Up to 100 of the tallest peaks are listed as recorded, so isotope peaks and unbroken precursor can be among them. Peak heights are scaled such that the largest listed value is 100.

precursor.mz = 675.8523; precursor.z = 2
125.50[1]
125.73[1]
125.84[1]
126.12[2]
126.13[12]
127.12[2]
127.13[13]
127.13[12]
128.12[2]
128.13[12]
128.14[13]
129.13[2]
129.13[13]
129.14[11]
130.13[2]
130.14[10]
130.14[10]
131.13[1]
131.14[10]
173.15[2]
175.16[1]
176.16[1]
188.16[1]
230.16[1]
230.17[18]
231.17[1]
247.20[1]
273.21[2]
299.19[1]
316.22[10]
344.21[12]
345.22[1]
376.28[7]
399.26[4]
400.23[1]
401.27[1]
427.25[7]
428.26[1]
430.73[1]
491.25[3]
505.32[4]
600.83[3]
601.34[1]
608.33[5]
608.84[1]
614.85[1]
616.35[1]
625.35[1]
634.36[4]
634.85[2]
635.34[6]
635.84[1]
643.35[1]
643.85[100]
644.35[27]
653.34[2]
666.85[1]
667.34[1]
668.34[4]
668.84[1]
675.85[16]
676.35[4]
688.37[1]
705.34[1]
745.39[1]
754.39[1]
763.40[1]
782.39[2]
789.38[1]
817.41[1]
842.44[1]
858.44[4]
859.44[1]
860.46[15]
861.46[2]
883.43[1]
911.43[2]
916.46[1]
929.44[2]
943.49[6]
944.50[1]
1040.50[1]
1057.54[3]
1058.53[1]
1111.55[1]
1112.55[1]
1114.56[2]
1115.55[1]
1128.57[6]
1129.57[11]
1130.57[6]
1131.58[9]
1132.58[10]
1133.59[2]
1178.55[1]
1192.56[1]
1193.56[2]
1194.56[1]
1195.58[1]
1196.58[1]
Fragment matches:
* 376.28 = y1 +K(tmt)
* 505.32 = y2 +E
* 634.36 = y3 +E
* 763.40 = y4 +E
* 860.46 = y5 +P
* 430.73 = y5 2+
* 344.21 = b1 +(tmt)-N
* 491.25 = b2 +M(ox)
* 616.35 = y3-H2O
* 745.39 = y4-H2O
* 842.44 = y5-H2O
* 943.49 = y6-CH4SO
* 427.25 = b2-CH4SO
* 653.34 = b4-CH4SO
* 782.39 = b5-CH4SO
* 911.43 = b6-CH4SO
* 316.22 = a1
* 643.85 = prec-CH4SO 2+
* 666.85 = prec-H2O 2+
* 667.34 = prec-NH3 2+
* 675.85 = prec 2+
* 230.17 = whole tag
* 126.12 = reporter ion
* 126.13 = reporter ion
* 127.12 = reporter ion
* 127.13 = reporter ion
* 127.13 = reporter ion
* 128.12 = reporter ion
* 128.13 = reporter ion
* 128.14 = reporter ion
* 129.13 = reporter ion
* 129.13 = reporter ion
* 129.14 = reporter ion
* 130.13 = reporter ion
* 130.14 = reporter ion
* 130.14 = reporter ion
* 131.13 = reporter ion
* 131.14 = reporter ion
* 231.17 = whole tag iso1
* 345.22 = b1 iso1
* 428.26 = b2-CH4SO iso1
* 644.35 = prec-CH4SO 2+ iso1
* 676.35 = prec 2+ iso1
* 861.46 = y5 iso1
* 944.50 = y6-CH4SO iso1
Sequences that fit:
  (tmt)-NM(ox)PEEEK(tmt) (98%)
Modified residues: a TMT 6/10/11-plex tag on the N-terminus, oxidation on M2 and a TMT 6/10/11-plex tag on K7
Elemental formula: C51[13C]8H97N11[15N]2O20S
Theoretical neutral mass: 1349.6903 Da
Explained intensity: 76%
Bonds covered: 6 of 6

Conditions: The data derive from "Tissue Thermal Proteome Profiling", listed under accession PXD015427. Organism: Rattus norvegicus. Digest: trypsin. For these measurements the instrument was Q Exactive and fragmentation was done by HCD.